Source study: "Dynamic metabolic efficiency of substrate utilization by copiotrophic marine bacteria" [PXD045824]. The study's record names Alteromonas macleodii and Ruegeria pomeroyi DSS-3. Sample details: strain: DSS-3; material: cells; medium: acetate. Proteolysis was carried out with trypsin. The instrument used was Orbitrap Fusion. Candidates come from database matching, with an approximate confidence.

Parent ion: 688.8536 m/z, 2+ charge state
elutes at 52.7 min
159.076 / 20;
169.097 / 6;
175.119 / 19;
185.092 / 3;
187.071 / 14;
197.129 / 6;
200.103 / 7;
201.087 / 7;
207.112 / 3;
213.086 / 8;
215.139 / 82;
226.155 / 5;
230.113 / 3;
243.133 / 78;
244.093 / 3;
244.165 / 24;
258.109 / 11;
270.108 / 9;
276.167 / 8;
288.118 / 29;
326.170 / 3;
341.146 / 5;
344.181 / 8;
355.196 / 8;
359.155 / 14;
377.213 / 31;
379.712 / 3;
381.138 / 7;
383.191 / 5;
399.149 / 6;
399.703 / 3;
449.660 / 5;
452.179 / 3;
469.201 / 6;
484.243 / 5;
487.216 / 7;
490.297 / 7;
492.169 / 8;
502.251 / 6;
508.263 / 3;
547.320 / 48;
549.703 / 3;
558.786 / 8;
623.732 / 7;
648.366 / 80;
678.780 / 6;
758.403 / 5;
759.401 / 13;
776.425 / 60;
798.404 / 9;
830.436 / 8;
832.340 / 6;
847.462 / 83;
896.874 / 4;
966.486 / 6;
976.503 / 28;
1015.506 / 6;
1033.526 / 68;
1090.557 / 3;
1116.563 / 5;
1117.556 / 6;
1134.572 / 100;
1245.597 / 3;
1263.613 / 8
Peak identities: 175.119 (y1 +R); 276.167 (y2 +T); 377.213 (y3 +T); 490.297 (y4 +L); 547.320 (y5 +G); 648.366 (y6 +T); 776.425 (y7 +Q); 847.462 (y8 +A); 976.503 (y9 +E); 1033.526 (y10 +G); 1134.572 (y11 +T); 1263.613 (y12 +E); 243.133 (b2 +LE); 344.181 (b3 +T); 759.401 (y7-NH3); 379.712 (y7-H2O(2+)); 830.436 (y8-NH3); 1015.506 (y10-H2O); 508.263 (y10-H2O(2+)); 1116.563 (y11-H2O); 1117.556 (y11-NH3); 558.786 (y11-H2O(2+)); 1245.597 (y12-H2O); 326.170 (b3-H2O); 383.191 (b4-H2O); 215.139 (a2); 159.076 (int. TG); 187.071 (int. GE); 200.103 (int. AQ); 201.087 (int. EA); 230.113 (int. QT); 258.109 (int. GEA); 270.108 (int. ETG-H2O); 288.118 (int. ETG); 359.155 (int. TGEA)
ID: LETGEAQTGLTTR [0.99]
Mods: none
Calculated mass: 1375.6943 Da
Share of listed intensity explained: 83%
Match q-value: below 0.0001
Organism: Ruegeria pomeroyi
Precursor neutral mass: 1375.693 Da